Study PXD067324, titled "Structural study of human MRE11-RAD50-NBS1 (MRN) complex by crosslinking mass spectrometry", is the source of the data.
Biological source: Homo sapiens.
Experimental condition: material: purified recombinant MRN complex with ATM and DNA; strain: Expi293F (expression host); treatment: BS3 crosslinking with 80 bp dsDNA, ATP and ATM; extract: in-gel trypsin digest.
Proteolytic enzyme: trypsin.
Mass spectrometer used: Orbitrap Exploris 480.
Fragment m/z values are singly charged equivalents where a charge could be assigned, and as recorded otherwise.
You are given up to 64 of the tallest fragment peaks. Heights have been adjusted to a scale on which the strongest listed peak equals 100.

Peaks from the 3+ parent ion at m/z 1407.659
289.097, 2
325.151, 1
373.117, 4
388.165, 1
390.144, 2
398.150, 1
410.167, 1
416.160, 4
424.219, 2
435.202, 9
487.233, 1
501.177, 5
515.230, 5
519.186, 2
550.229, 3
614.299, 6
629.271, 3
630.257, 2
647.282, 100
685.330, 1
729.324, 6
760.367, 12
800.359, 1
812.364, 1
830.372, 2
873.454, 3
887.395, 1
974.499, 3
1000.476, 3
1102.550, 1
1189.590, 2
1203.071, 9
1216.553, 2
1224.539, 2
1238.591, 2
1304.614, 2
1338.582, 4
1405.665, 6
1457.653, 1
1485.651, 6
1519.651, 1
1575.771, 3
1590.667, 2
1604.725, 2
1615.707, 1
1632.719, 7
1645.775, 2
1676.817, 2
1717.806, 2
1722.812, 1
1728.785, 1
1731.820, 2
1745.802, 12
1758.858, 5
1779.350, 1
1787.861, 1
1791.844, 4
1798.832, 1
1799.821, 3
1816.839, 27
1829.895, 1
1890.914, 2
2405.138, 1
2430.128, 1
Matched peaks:
y5	647.282
b15	1816.839
b14	1745.802
y6	760.367
y3	435.202
y22++	1203.071
b13	1632.719
y12	1405.665
int PGTC(cam)VV	614.299
b12	1485.651
int PGTC(cam)V	515.230
int PDC(cam)Q	501.177
int PDC(cam)	373.117
b11	1338.582
y16	1791.844
int PGTC(cam)	416.160
y4	550.229
y8	974.499
y14	1575.771
y5-H2O	629.271
y7	873.454
b15-NH3	1799.821
y10	1189.590
y11	1304.614
y5-NH3	630.257
y15	1676.817
b10	1224.539
y23++	1238.591
y17	1890.914
int C(cam)Q	289.097
a14	1717.806
a13	1604.725
b14-NH3	1728.785
b32++	1787.861
b15-H2O	1798.832
b13-NH3	1615.707
y22	2405.138
b7-NH3	812.364
y9	1102.550
b21	2430.128
b32-NH3++	1779.350
a12	1457.653
Potential peptides:
1) LITEENEEEHNFFLAPGTC(cam)VVDTGITN(deam)SQTLIPDC(cam)QK (prob. 0.98)
Mods: carbamidomethylation on C19, deamidation on N27 and carbamidomethylation on C35 | Elemental formula: C181H282N46O66S2 | Bond coverage: 20 of 36 | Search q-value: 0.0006 | Protein: Nibrin (NBN, O60934) | Residues: 251-287 | Protein's organism: Homo sapiens | Order not shown by the fragments: L1-H10, P16-V20, G24-I25, C35-K37